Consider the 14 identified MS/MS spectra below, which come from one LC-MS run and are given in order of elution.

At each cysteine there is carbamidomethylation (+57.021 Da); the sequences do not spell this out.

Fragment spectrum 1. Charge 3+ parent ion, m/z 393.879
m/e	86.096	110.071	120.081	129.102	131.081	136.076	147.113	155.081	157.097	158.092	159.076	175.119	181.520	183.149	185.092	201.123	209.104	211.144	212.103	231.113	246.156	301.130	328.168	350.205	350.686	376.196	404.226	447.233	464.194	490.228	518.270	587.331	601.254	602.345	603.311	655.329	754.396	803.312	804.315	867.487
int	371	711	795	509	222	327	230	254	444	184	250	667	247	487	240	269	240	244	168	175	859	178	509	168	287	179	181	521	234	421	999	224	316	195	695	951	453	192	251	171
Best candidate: TGGPIVHAASGGR - 99%
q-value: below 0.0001
Peak annotations:
ion	m/z
immonium L/I	86.096
immonium H	110.071
a2	131.081
internal-GP	155.081
y1-NH3	158.092
b2	159.076
y1	175.119
internal-PI-CO	183.149
internal-HA	209.104
internal-PI	211.144
internal-GGP	212.103
y7++	328.168
y4	376.196
y5	447.233
y6	518.270
y7	655.329
y8	754.396
y9	867.487

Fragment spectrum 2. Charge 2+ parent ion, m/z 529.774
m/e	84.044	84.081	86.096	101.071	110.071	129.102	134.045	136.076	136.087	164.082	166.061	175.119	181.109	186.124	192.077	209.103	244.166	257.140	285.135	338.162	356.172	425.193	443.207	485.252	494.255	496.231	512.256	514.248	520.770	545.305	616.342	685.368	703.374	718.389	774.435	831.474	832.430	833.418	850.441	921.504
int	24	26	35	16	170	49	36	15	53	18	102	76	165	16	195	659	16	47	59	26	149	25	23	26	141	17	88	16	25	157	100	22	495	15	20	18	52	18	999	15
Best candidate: AHFSAPSSVR - 99%
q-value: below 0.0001
Peak annotations:
ion	m/z
immonium H	110.071
y1	175.119
a2	181.109
b2	209.103
internal-HF-CO	257.140
internal-HF	285.135
b3-H2O	338.162
b3	356.172
b4-H2O	425.193
b4	443.207
y9-H2O++	485.252
y9++	494.255
b5-H2O	496.231
parent-H2O++	520.770
y5	545.305
y6	616.342
y7-H2O	685.368
y7	703.374
y8-H2O	832.430
y8-NH3	833.418
y8	850.441

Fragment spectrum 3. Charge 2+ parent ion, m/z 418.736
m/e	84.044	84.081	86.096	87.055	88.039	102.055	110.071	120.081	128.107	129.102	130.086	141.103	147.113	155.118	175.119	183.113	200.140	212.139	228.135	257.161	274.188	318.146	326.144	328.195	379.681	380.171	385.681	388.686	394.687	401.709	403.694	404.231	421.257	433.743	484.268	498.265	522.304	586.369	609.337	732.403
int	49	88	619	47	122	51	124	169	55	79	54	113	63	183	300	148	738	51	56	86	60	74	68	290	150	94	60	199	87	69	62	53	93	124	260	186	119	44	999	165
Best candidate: NISTFVR - 99%
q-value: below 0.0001
Peak annotations:
ion	m/z
immonium L/I	86.096
a1	87.055
immonium F	120.081
y1	175.119
a2	200.140
b2	228.135
y2-NH3	257.161
y2	274.188
y3-NH3	404.231
y3	421.257
y4	522.304
y5	609.337

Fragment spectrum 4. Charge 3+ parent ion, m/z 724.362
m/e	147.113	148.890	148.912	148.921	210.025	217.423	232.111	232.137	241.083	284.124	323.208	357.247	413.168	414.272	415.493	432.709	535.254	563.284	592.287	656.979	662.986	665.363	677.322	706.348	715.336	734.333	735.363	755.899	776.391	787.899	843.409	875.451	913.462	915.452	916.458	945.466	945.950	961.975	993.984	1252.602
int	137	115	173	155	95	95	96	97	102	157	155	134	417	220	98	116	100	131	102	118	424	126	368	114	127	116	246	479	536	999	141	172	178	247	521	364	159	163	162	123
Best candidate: LAPGEEPPKEM[+15.9949]TVVNTTEGR - 90%
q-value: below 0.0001
Peak annotations:
ion	m/z
y2	232.137
internal-PGE	284.124
internal-PPK	323.208
internal-PGEE	413.168
y5	563.284
y18+++	662.986
y6	677.322
y14-CH4SO++	755.899
y7	776.391
y14++	787.899
y15-H2O++	843.409
y8	875.451
y17++	945.466
b18-NH3++	961.975
y18++	993.984
y11	1252.602

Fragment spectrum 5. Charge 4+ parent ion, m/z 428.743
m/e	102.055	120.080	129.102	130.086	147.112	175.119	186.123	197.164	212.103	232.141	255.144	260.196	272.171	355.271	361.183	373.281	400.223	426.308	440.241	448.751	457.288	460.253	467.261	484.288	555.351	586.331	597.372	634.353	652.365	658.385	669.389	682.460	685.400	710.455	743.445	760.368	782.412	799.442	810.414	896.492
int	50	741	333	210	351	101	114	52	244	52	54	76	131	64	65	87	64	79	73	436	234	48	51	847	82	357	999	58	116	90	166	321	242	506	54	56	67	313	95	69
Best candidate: KIIAENFPNVEGKPR - 99%
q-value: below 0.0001
Peak annotations:
ion	m/z
immonium E	102.055
immonium F	120.080
y1	175.119
internal-GK	186.123
internal-PN	212.103
y2-NH3	255.144
y2	272.171
b3	355.271
y7++	400.223
b4	426.308
y8-NH3++	440.241
y8++	448.751
y4	457.288
b5	555.351
y5	586.331
b6-NH3	652.365
b6	669.389
y6	685.400
y7-NH3	782.412
y7	799.442
y8	896.492

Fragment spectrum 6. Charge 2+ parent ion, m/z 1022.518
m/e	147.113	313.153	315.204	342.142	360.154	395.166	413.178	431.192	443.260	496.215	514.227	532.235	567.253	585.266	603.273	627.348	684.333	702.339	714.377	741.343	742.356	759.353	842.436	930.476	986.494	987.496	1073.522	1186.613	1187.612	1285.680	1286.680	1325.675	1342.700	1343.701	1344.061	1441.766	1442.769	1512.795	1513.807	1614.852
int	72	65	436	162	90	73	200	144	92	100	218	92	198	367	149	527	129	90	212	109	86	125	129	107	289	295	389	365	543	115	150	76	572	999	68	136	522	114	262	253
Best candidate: SGSGAATAVGVLSGSGASPSGAPAK - 99%
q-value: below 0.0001
Peak annotations:
ion	m/z
y1	147.113
internal-GASP	313.153
y3	315.204
b5-H2O	342.142
b5	360.154
b6-H2O	413.178
b6	431.192
y5	443.260
b7-H2O	514.227
b7	532.235
b8-H2O	585.266
b8	603.273
y7	627.348
b9-H2O	684.333
b9	702.339
y8	714.377
b10-H2O	741.343
b10	759.353
y10	842.436
y12	986.494
y12 isotope	987.496
y13	1073.522
y14	1186.613
y15	1285.680
y15 isotope	1286.680
y16-NH3	1325.675
y16	1342.700
y17	1441.766
y18	1512.795

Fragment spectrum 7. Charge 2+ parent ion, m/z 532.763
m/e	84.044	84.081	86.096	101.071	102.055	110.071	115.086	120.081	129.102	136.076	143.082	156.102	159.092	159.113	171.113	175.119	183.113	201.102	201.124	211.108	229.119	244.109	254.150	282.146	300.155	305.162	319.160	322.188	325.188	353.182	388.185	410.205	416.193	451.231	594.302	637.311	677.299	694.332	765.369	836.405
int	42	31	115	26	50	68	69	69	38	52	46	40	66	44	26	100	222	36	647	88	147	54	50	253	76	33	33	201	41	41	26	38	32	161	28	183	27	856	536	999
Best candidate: EVAAGWEFR - 99%
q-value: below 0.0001
Peak annotations:
ion	m/z
immonium E-H2O	84.044
a1	102.055
internal-AA-CO	115.086
immonium F	120.081
internal-AA	143.082
immonium W	159.092
internal-VA	171.113
y1	175.119
a2	201.124
b2-H2O	211.108
b2	229.119
internal-GW	244.109
b3-H2O	282.146
b3	300.155
y2-NH3	305.162
y4++	319.160
y2	322.188
b4-H2O	353.182
b5-H2O	410.205
y3	451.231
y4	637.311
y5-NH3	677.299
y5	694.332
y6	765.369
y7	836.405

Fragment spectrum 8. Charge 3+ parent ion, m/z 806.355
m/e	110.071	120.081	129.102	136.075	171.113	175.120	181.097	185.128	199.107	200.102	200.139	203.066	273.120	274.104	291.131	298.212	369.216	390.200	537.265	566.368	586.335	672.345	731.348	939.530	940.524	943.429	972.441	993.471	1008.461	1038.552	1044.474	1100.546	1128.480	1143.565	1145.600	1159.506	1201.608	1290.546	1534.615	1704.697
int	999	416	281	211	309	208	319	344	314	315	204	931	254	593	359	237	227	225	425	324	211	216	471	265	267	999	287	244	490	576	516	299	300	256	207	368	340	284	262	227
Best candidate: SDAQPTLGLDEMDTPDGHFGGEK - 99%
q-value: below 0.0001
Peak annotations:
ion	m/z
immonium H	110.071
immonium F	120.081
y1-H2O	129.102
internal-LG	171.113
internal-PT-H2O	181.097
internal-PT	199.107
internal-AQ	200.102
b2	203.066
b3	274.104
internal-PTLG	369.216
y4	390.200
y5	537.265
y7	731.348
y9	943.429
y19++	1008.461
y10	1044.474
y11	1159.506
y12	1290.546
y14	1534.615

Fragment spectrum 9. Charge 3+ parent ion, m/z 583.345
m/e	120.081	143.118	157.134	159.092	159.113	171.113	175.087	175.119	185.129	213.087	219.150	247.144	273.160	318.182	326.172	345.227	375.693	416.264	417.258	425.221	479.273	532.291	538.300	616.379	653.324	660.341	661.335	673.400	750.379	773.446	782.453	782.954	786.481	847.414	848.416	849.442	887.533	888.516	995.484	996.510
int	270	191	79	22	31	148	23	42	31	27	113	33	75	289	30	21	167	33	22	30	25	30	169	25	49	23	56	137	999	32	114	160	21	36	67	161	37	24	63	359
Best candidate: ALPRPQPTTLGSLAGLR - 90%
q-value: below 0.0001
Peak annotations:
ion	m/z
a2	157.134
y1	175.119
b2	185.129
y3	345.227
y4	416.264
y6	616.379
y7	673.400
y15-H2O++	773.446
y15++	782.453
y15++ isotope	782.954
y8	786.481
y9	887.533

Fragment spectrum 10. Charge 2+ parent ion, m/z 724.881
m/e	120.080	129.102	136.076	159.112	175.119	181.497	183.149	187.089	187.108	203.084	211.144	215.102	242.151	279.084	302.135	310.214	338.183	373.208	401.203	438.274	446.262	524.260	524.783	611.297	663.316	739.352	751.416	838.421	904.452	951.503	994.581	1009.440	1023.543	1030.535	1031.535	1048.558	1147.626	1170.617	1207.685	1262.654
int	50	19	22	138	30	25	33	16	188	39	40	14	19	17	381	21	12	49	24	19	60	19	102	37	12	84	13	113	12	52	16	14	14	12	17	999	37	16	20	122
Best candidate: SVDVPLVQSWYR - 99%
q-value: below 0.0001
Peak annotations:
ion	m/z
immonium Y	136.076
a2	159.112
y1	175.119
internal-PL-CO	183.149
b2	187.108
internal-PL	211.144
internal-VD	215.102
b3	302.135
internal-VPL	310.214
y2	338.183
a4	373.208
b4	401.203
internal-PLVQ	438.274
y3	524.260
y8++	524.783
y4	611.297
y5	739.352
y6	838.421
y7	951.503
y8-NH3	1031.535
y8	1048.558
y9	1147.626
y10	1262.654

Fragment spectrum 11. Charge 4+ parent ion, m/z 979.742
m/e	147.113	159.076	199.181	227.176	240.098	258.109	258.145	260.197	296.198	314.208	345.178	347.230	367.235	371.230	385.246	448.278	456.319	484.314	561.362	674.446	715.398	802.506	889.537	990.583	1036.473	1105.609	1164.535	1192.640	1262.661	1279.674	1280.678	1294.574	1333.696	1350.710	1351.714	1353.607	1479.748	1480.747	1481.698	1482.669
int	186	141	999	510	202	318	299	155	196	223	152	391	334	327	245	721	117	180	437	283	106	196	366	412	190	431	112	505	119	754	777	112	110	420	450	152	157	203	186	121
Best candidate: LISAVSSGLQETSPETHQDSLQQEASSDTSQLLTSLK - 99%
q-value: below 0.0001
Peak annotations:
ion	m/z
y1	147.113
internal-SA	159.076
a2	199.181
b2	227.176
internal-QE-H2O	240.098
internal-QE	258.109
internal-SAV	258.145
y2	260.197
b3-H2O	296.198
b3	314.208
internal-SAVS	345.178
y3	347.230
b4-H2O	367.235
internal-ISAV	371.230
b4	385.246
y4	448.278
a5	456.319
b5	484.314
y5	561.362
y6	674.446
b8	715.398
y7	802.506
y8	889.537
y9	990.583
y10	1105.609
y11	1192.640
y12-NH3	1262.661
y12	1279.674
y12 isotope	1280.678
y13-NH3	1333.696
y13	1350.710
y13 isotope	1351.714
y14	1479.748
y14 isotope	1480.747

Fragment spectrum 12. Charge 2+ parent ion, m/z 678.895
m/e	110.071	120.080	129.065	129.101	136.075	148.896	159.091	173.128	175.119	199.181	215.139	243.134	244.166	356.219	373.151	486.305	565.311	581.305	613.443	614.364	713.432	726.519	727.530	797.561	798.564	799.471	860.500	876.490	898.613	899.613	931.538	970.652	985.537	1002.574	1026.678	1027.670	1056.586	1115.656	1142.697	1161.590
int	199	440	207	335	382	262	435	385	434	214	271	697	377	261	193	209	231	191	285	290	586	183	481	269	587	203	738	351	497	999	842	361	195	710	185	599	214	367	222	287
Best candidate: GASDGATALVLLIR - 90%
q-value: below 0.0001
Peak annotations:
ion	m/z
b2	129.065
y1	175.119
y5	613.443
y6	726.519
y7	797.561
y8	898.613
y10	1026.678
Apparently also in the isolation window: LELAAFVQPLTR, 2+, precursor 679.40. Ions: b2 243.134, b3 356.219, y4 486.305, y5 614.364, y6 713.432, y7 860.500, y8 931.538, y9 1002.574, y10 1115.656

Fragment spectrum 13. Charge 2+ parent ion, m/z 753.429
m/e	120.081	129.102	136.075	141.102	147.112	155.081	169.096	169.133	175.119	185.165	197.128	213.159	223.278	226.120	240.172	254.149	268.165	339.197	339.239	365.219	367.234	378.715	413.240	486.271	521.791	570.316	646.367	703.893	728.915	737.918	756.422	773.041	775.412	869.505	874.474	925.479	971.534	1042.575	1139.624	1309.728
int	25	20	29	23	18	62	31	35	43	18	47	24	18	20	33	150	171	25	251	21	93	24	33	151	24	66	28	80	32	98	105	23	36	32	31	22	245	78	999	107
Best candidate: VPGLPAPVENMILR - 99%
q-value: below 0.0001
Peak annotations:
ion	m/z
internal-PA-CO	141.102
internal-PG	155.081
internal-PA	169.096
a2	169.133
y1	175.119
b2	197.128
b3	254.149
internal-PGL	268.165
a4	339.239
internal-PGLP	365.219
b4	367.234
y8++	486.271
y9++	521.791
y10++	570.316
y5	646.367
y13++	703.893
y6	775.412
y7	874.474
y8	971.534
y9	1042.575
y10	1139.624
y12	1309.728

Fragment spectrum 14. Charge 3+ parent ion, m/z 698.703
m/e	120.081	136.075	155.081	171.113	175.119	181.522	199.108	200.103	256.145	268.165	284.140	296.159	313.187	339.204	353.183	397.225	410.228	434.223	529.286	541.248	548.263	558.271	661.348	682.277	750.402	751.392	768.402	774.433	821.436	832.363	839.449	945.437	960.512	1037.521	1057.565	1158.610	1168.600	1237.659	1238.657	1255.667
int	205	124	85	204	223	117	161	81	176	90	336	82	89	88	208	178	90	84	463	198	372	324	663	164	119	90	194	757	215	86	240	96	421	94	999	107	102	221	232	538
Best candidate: QALGMGPLAPTPWLINMQR - 99%
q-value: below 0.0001
Peak annotations:
ion	m/z
internal-GP	155.081
internal-LG	171.113
y1	175.119
internal-PT	199.108
b2	200.103
internal-PW-CO	256.145
internal-GPL	268.165
internal-PW	284.140
b3-NH3	296.159
b3	313.187
internal-GPLA	339.204
b4-NH3	353.183
internal-PWL	397.225
y3	434.223
y8++	529.286
b6-NH3	541.248
y4	548.263
b6	558.271
y5	661.348
b8-H2O	750.402
b8-NH3	751.392
b8	768.402
y6	774.433
b9-H2O	821.436
b9	839.449
y7	960.512
y8	1057.565
y9	1158.610
y10-H2O	1237.659
y10-H2O isotope	1238.657
y10	1255.667

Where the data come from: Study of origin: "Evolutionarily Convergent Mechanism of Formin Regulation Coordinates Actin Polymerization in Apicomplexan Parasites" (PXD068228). The sample was prepared from Toxoplasma gondii ME49. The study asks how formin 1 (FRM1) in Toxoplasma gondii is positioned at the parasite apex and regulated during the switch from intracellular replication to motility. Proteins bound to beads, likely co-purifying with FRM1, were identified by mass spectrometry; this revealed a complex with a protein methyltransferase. Sample conditions: strain: ME49; extract: in-gel tryptic digest. The digestion used trypsin. Instrument used: Orbitrap Eclipse.